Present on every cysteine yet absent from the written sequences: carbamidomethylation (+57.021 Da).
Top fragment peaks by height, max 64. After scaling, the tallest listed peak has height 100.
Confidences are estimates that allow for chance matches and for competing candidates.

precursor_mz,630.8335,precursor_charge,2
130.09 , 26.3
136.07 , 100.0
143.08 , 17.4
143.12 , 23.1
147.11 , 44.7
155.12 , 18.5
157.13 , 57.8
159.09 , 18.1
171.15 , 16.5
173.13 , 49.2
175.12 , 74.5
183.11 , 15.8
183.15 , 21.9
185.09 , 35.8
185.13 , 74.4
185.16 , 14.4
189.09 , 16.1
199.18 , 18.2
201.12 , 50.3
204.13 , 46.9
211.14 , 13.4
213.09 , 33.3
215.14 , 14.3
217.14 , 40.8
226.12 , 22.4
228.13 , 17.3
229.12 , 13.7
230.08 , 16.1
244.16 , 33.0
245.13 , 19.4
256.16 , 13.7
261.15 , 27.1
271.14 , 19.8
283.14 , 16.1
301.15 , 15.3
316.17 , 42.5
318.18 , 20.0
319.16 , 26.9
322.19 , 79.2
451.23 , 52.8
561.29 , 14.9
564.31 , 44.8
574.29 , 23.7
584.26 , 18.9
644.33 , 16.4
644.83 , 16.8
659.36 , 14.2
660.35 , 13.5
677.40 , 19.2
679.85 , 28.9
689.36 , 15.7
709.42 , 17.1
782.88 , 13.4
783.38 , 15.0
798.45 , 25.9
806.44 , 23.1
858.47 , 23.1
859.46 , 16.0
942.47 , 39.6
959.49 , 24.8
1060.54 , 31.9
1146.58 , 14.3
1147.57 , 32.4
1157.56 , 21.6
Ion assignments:
173.13 → a2
175.12 → y1
183.11 → b2-H2O
201.12 → b2
322.19 → y2
451.23 → y3
564.31 → y4
574.29 → y9++
584.26 → b5
677.40 → y5
806.44 → y6
942.47 → y7-NH3
959.49 → y7
1060.54 → y8
1147.57 → y9
Peptide call: LSTH[+15.9949]ELLEFR, 90%
Error: +1.1 ppm; Matched intensity: 32%; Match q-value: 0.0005; Species: Phaeodactylum tricornutum; Precursor neutral mass: 1259.652 Da

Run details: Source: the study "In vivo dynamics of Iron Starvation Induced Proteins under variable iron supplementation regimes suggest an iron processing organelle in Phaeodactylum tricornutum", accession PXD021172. Organism(s): Phaeodactylum tricornutum. Sample details: material: cells. Proteolysis: trypsin. MS used: Q Exactive Plus.